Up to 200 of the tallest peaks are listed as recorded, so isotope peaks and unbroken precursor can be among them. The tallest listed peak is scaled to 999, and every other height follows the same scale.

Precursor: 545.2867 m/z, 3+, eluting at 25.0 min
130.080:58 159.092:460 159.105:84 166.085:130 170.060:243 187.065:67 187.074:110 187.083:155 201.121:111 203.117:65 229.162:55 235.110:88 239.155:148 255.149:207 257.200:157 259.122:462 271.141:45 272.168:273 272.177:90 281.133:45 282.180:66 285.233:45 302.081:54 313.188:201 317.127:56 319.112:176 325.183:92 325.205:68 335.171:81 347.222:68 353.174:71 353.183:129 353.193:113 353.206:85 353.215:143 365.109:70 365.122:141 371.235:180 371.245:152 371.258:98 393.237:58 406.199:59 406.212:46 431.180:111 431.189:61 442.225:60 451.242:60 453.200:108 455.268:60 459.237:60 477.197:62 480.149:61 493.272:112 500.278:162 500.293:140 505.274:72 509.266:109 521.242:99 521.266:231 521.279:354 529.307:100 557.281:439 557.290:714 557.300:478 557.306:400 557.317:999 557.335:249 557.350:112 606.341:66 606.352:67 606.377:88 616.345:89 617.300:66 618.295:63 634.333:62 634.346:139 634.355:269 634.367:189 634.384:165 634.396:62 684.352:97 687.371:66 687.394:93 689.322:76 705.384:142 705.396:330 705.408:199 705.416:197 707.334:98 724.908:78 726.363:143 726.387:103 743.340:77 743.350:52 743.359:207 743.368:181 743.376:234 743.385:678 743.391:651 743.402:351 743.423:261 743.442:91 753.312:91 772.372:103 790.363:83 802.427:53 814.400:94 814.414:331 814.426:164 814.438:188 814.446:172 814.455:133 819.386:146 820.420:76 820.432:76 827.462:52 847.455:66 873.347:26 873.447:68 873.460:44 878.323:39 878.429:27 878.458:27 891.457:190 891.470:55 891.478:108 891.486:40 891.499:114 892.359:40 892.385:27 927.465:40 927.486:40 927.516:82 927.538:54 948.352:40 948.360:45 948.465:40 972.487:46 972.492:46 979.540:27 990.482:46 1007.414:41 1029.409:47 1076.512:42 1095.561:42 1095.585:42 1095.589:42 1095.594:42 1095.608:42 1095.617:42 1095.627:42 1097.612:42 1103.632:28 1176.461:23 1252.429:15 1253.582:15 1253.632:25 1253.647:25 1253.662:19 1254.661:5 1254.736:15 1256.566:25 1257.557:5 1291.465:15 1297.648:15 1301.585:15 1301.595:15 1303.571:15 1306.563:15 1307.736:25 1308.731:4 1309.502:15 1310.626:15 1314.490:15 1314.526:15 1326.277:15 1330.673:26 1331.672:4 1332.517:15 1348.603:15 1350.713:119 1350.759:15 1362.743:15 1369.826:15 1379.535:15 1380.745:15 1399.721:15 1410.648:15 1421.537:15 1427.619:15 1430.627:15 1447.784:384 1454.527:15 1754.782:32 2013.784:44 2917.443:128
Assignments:
272.17: y2
371.25: y3
500.28: y4
557.31: y5
743.39: y6
814.43: y7
927.52: y8
1095.59: y10
1253.66: y12
1350.71: y13
1447.78: y14
187.07: b2
707.33: b8
820.42: b9
891.46: b10
255.15: y2-NH3
726.36: y6-NH3
521.24: b6-H2O
618.30: b7-H2O
689.32: b8-H2O
802.43: b9-H2O
873.45: b10-H2O
282.18: PAI internal
353.18: PPGT internal
159.09: immonium W
1254.66: y12 isotope
Proposed sequence: DAPPGTPAIAWGEVPR - 0.99
Formula: C74H112N20O22 | Precursor mass error: +7.5 ppm | Intensity explained: 20% | Cleavages seen: 11 of 15 | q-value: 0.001 | From protein: Interleukin-27 receptor subunit alpha (IL27RA, Q6UWB1) | Protein's organism: Homo sapiens | Neutral mass: 1632.838 Da | Order not fixed by the main ion series: D1-A2, G5-T6, P7-A8, P15-R16

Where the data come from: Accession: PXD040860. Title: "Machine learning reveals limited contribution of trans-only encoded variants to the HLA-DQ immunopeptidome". The sample was sourced from Homo sapiens. Was there a digestion step? No, the peptides were measured without protease treatment. Note that the instrument was TripleTOF 5600.